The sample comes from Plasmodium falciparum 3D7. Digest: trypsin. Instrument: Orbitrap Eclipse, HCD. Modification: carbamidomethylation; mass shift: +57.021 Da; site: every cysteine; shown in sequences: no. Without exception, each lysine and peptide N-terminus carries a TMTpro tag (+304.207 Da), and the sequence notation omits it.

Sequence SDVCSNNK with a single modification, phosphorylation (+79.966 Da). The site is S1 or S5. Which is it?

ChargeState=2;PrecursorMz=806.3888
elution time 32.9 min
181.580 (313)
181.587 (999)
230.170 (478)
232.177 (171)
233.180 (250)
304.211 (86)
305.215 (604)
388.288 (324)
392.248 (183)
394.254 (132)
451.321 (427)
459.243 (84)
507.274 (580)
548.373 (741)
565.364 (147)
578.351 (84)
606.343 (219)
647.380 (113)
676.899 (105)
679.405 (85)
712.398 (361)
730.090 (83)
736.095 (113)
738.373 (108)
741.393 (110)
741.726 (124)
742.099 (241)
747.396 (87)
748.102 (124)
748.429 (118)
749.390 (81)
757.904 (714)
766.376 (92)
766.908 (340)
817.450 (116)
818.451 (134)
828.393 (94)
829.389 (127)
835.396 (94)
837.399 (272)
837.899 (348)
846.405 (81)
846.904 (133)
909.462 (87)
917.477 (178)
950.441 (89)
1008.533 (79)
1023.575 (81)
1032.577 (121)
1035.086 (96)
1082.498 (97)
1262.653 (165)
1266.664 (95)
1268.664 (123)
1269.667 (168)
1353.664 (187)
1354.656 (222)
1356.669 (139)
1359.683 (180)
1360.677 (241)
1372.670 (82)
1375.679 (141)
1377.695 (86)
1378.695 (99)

The site that agrees with b1 at 392.248, b2 at 507.274 and b3 at 606.343 is S5 and not S1. S5 is the modified position, so the peptide reads SDVCS[Phospho]NNK.

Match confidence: firm
Annotated peaks: 451.321 (y1), 565.364 (y2), 679.405 (y3), 846.405 (y4), 392.248 (b1), 507.274 (b2), 606.343 (b3), 766.376 (b4), 748.429 (y4-H3PO4), 828.393 (y4-H2O), 835.396 (b5-H3PO4), 578.351 (a3), 305.215 (intact tag)